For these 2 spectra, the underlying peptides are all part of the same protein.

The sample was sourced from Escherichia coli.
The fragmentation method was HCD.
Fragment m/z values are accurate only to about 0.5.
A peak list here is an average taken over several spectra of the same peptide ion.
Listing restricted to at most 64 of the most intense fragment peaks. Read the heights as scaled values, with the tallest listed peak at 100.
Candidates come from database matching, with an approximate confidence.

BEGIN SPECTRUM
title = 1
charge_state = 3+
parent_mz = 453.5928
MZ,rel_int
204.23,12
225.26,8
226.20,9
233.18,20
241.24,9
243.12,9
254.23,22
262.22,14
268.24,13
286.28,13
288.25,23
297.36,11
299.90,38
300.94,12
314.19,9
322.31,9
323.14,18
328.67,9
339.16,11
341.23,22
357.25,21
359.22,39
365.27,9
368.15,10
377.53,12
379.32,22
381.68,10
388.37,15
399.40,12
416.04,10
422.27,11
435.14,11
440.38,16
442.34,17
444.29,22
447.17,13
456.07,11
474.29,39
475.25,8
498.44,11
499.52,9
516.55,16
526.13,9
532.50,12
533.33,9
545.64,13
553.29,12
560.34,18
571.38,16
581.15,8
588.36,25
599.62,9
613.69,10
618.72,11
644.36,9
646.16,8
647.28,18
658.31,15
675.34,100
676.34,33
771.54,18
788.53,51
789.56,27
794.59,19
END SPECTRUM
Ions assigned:
- 288.25: y2 +LR
- 359.22: y3 +A
- 474.29: y4 +D
- 588.36: y5 +N
- 675.34: y6 +S
- 788.53: y7 +L
- 357.25: b4
- 571.38: b6 +TI
- 771.54: b8 +LS
- 341.23: y3-H2O
- 268.24: b3-H2O
- 286.28: b3 or b6(2+)
- 475.25: y4 13C
- 676.34: y6 13C
- 789.56: y7 13C
Call: SVVATILSNDALR
How sure: almost certain, 99%

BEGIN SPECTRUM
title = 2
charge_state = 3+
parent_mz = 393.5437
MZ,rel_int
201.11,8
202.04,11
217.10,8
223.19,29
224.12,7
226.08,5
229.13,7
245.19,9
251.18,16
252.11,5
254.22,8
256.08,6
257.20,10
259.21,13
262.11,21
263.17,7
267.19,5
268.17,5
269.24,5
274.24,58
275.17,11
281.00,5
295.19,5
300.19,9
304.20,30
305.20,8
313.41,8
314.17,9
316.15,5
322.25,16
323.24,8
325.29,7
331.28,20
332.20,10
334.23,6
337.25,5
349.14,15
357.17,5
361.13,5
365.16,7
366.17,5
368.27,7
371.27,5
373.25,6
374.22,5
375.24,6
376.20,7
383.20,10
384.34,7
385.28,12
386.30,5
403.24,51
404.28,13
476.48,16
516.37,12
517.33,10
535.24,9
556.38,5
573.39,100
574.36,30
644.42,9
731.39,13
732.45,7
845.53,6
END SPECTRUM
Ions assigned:
- 274.24: y2 +VR
- 403.24: y3 +E
- 516.37: y4 +L
- 573.39: y5 +G
- 644.42: y6 +A
- 731.39: y7 +S
- 845.53: y8 +N
- 334.23: b3 +SVF
- 535.24: b5 +NS
- 268.17: b5(2+)
- 257.20: y2-NH3
- 385.28: y3-H2O
- 556.38: y5-NH3
- 404.28: y3 13C
- 574.36: y5 13C
- 732.45: y7 13C
Call: SVFNSAGLEVR
How sure: almost certain, 99%

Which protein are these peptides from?
Aspartate aminotransferase (aspC, P00509).

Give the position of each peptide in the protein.
SVFNSAGLEVR (135-145), SVVATILSNDALR (292-304).

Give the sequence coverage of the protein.
Sequence coverage is 6% (24 of 396 residues).